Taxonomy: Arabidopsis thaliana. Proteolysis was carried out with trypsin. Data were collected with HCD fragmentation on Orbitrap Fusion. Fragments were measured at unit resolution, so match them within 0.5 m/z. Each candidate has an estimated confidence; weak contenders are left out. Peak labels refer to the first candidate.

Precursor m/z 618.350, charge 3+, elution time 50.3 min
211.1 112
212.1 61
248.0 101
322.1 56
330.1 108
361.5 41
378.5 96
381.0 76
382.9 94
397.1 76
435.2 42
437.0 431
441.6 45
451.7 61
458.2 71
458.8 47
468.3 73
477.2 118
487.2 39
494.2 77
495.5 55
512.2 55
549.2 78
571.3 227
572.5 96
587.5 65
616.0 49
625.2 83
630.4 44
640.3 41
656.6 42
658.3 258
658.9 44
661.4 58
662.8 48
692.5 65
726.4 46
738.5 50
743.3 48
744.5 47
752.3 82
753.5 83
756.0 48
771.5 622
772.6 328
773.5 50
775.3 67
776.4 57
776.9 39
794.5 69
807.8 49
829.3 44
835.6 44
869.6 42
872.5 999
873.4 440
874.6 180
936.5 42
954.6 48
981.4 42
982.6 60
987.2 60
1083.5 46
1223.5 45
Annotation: y2 = 248.0, y6 = 661.4, y7 = 775.3, y8 = 872.5, y8++ = 437.0, b4 = 458.2, b6 = 658.3, b6++ = 330.1, b7 = 771.5, b6-H2O = 640.3, b7-H2O = 753.5, y12-H2O++ or y12-NH3++ = 625.2, b7 isotope = 772.6, y8 isotope = 873.4
Best candidate: SLKEEAIPIPNQTAITK
Match confidence: confident, 99%
Modified residues: none; Molecular formula: C82H141N21O27; Theoretical neutral mass: 1852.0306 Da; Measured neutral mass: 1852.028 Da